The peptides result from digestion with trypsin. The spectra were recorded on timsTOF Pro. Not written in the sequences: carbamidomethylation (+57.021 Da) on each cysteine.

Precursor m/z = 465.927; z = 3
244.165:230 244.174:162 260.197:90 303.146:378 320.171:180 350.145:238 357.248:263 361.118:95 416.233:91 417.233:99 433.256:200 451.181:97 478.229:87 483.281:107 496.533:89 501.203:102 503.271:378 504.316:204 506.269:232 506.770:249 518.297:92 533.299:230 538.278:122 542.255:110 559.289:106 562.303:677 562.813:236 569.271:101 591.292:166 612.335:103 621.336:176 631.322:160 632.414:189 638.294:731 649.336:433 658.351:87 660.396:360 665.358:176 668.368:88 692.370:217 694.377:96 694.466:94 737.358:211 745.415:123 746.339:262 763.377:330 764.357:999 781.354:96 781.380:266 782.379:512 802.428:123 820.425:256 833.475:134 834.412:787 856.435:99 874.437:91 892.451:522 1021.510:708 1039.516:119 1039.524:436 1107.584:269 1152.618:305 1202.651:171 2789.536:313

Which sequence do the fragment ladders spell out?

Precursor at m/z 465.927 and 3+, hence neutral mass 1394.759 Da.

y series | from C-terminus | start H2O + H+ (19.018):
y2 244.165: +225.147 = maybe K + P; order not shown
y3 357.248: +113.083 = L/I
y4 504.316: +147.068 = F
y5 632.414: +128.098 = K
Remaining mass between the last y ion and MH+: 763.35 = a gap, not read here

Take a proton (1.007) as the start and read the b series from the N-terminus:
b2 320.171: +319.164 = maybe R + Y; order not shown
b3 433.256: +113.085 = L/I
b4 562.303: +129.047 = E
b5 649.336: +87.033 = S
b6 764.357: +115.021 = D
b7 892.451: +128.094 = K
b8 1039.524: +147.073 = F
b9 1152.618: +113.094 = L/I
From the last b ion to the whole peptide (MH+, less water): 225.14 = maybe K + P; order not shown

So far the sequence reads <319.164>LESDKFL<225.147>, with masses in place of the unread parts. Each L may be isoleucine.

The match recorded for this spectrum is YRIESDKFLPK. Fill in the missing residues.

YR weighs 319.164, for the gap of 319.164.
PK weighs 225.148, for the gap of 225.147.
Whole peptide: calculated 1394.756 Da, measured 1394.759.

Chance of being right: 0.99
Ion assignments: {"244.165": "y2", "303.146": "b2-NH3", "320.171": "b2", "357.248": "y3", "416.233": "b3-NH3", "433.256": "b3", "478.229": "int(SDKF)", "504.316": "y4", "562.303": "b4", "621.336": "a5", "631.322": "b5-H2O", "632.414": "y5", "649.336": "b5", "746.339": "b6-H2O", "764.357": "b6", "874.437": "b7-H2O", "892.451": "b7", "1021.510": "b8-H2O", "1039.524": "b8", "1152.618": "b9"}